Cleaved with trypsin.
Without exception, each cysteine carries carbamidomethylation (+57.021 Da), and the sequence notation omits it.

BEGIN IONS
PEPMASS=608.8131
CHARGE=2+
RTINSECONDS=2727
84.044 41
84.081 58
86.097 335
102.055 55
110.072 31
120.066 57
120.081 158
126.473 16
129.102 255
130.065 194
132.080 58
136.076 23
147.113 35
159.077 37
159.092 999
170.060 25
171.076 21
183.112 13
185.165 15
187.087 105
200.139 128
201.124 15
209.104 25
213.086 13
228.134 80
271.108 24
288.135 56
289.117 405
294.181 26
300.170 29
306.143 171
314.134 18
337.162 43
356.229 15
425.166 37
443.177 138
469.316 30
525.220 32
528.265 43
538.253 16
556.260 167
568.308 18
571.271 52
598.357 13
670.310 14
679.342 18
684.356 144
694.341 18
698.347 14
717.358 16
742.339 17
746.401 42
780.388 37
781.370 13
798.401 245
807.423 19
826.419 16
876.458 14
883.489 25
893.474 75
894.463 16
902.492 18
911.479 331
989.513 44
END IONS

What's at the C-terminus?
Threonine, i.e. T.

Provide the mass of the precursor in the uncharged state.
1215.612 Da, found by subtracting 1.00728 from the m/z and multiplying the difference by 2.

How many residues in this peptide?
The peptide has 10 residues.

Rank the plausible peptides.
NLKPDTEIWT
Estimated confidence: 99%
Other possibilities: nothing close

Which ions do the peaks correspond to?
84.044: E-H2O immonium, 84.081: K-NH3 immonium, 86.097: L/I immonium, 102.055: y(1)-H2O, 120.066: y(1), 159.092: W immonium, 200.139: a(2), 213.086: internal-PD, 228.134: b(2), 288.135: y(2)-H2O, 300.170: internal-IW, 306.143: y(2), 314.134: internal-PDT, 356.229: b(3), 443.177: internal-PDTE, 556.260: internal-PDTEI, 568.308: b(5), 742.339: internal-PDTEIW, 780.388: b(7)-H2O, 781.370: b(7)-NH3, 798.401: b(7), 883.489: a(8), 893.474: b(8)-H2O, 894.463: b(8)-NH3, 911.479: b(8), 989.513: y(8)

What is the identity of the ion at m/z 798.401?
That peak, m/z 798.401, is b(7): the first 7 residues (NLKPDTE), charge 1+.